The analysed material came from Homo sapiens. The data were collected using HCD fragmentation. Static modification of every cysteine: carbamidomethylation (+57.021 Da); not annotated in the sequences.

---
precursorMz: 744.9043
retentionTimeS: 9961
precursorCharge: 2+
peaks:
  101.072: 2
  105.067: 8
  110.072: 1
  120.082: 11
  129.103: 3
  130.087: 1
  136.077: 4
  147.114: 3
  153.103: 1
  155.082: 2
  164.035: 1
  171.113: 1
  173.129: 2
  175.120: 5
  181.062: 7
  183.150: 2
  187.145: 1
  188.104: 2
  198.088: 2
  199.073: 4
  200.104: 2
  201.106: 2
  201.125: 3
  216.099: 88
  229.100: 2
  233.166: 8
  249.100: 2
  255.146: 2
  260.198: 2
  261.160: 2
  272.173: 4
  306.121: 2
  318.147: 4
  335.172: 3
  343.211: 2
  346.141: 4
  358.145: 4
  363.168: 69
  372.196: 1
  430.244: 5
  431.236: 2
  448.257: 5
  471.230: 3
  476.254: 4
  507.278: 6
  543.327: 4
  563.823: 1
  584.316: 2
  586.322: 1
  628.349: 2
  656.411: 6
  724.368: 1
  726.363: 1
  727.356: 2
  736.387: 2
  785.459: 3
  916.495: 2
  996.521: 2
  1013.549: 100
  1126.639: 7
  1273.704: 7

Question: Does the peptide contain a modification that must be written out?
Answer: Negative.

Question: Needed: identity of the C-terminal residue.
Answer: Arginine, R.

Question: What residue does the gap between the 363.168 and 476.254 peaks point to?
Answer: Observed difference: 113.086. Matching residue: leucine or isoleucine (L/I). Residue mass: 113.084.

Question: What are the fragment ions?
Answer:
y1: 175.120
y2: 272.173
y3: 343.211
y4: 430.244
y5: 543.327
y6: 656.411
y7: 785.459
y8: 916.495
y9: 1013.549
y9++: 507.278
y10: 1126.639
y10++: 563.823
y11: 1273.704
b2: 216.099
b3: 363.168
b4: 476.254
y2-NH3: 255.146
y9-NH3: 996.521
y11-H2O++: 628.349
b2-H2O: 198.088
b2-NH3: 199.073
b3-NH3: 346.141
a2: 188.104
a3: 335.172
a4: 448.257
precursor-NH3++: 736.387
int. IS-CO: 173.129
int. PM-CO: 201.106
int. IS: 201.125
int. PM: 229.100
int. FI-CO: 233.166
int. FI: 261.160
int. PME: 358.145
int. IPME: 471.230
int. PMEII: 584.316
imm Q: 101.072
imm F: 120.082

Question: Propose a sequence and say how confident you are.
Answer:
* SQFIPMEIISAPR	high, 99%

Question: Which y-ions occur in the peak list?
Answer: y1, y2, y3, y4, y5, y6, y7, y8, y9, y10 and y11.

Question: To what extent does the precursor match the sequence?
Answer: m/z (calc) = 744.8976; error = +9.0 ppm.